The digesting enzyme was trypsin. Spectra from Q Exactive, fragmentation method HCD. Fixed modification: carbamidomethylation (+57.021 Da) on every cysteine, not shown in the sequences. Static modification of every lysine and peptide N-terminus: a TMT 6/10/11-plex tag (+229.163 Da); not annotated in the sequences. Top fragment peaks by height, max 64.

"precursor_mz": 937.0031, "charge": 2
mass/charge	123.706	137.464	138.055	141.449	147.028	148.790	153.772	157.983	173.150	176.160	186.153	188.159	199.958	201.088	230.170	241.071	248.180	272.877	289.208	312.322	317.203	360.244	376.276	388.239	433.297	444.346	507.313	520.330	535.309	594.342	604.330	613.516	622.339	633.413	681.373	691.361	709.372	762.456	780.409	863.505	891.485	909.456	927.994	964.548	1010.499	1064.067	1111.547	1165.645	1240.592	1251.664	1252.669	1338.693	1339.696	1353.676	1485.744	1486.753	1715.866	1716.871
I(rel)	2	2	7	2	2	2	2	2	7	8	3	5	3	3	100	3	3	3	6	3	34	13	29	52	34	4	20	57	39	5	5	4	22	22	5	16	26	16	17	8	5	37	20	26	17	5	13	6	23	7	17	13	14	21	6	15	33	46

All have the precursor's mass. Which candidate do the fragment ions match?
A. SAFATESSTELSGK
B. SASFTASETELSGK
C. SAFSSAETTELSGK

SAFSSAETTELSGK, labeled C. b and y ions that find a matching peak: 15 for A, 15 for B and 20 for C.

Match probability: 99%
Marked peaks: y1 at 376.28, y2 at 433.30, y3 at 520.33, y4 at 633.41, y5 at 762.46, y6 at 863.51, y7 at 964.55, y10 at 1251.66, y11 at 1338.69, b1 at 317.20, b2 at 388.24, b3 at 535.31, b4 at 622.34, b5 at 709.37, b6 at 780.41, b7 at 909.46, b8 at 1010.50, b9 at 1111.55, b10 at 1240.59, b11 at 1353.68, b4-18 at 604.33, b5-18 at 691.36, a1 at 289.21, a2 at 360.24, a3 at 507.31, a4 at 594.34, a5 at 681.37, parent-18(2+) at 927.99, int AE at 201.09, tag ion at 230.17, y11 13C at 1339.70